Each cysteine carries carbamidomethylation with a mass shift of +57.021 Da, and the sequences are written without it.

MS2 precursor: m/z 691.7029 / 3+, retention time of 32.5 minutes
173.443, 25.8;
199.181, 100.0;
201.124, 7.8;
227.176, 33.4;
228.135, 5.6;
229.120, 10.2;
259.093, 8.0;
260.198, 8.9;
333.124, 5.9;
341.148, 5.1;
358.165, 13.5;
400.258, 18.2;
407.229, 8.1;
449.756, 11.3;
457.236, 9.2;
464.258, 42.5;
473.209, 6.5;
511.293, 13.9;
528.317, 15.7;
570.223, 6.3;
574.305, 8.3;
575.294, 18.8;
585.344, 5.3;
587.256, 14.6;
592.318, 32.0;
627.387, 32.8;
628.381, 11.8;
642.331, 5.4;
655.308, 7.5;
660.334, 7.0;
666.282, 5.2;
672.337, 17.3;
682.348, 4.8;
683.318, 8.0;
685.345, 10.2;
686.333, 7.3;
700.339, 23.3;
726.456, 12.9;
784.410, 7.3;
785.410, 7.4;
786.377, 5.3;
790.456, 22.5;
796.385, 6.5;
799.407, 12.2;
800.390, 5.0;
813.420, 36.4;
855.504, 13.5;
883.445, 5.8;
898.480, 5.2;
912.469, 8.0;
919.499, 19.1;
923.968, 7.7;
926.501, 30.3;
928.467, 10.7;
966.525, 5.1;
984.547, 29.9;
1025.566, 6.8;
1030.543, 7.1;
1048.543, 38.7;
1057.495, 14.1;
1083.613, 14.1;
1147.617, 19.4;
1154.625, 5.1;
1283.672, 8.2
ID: LIN(deam)DKNNIVEEVVQGM(ox)IK (confidence 80%); or LINDKN(deam)NIVEEVVQGM(ox)IK (confidence 10%); or LINDKNN(deam)IVEEVVQGM(ox)IK (confidence 5%)
The fragments leave the site open.
From protein: phosphoenolpyruvate--glycerone phosphotransferase (dhaK, D5RCT7); Neutral mass: 2072.087 Da
Assignments (top candidate):
mz,ion
199.181,a2
201.124,int IN(deam)-CO
227.176,b2
228.135,int NI
229.120,int IN(deam)
259.093,int EE
260.198,y2
333.124,int QGM(ox)
358.165,int VEE
400.258,y4-CH4SO
407.229,y3
457.236,b4
464.258,y4
528.317,y5-CH4SO
574.305,y10++
575.294,y5-NH3
592.318,y5
627.387,y6-CH4SO
642.331,b11++
682.348,b6-NH3
726.456,y7-CH4SO
790.456,y7
796.385,b7-NH3
813.420,b7
855.504,y8-CH4SO
919.499,y8
923.968,y16++
926.501,b8
984.547,y9-CH4SO
1025.566,b9
1030.543,y9-H2O
1048.543,y9
1083.613,y10-CH4SO
1147.617,y10
1154.625,b10
1283.672,b11

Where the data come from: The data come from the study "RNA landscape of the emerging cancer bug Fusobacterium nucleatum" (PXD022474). Biological source: Fusobacterium nucleatum subsp. nucleatum ATCC 23726. Sample conditions: strain: ATCC 23726. The protease here was trypsin. Instrument: Orbitrap Fusion; fragmentation: HCD.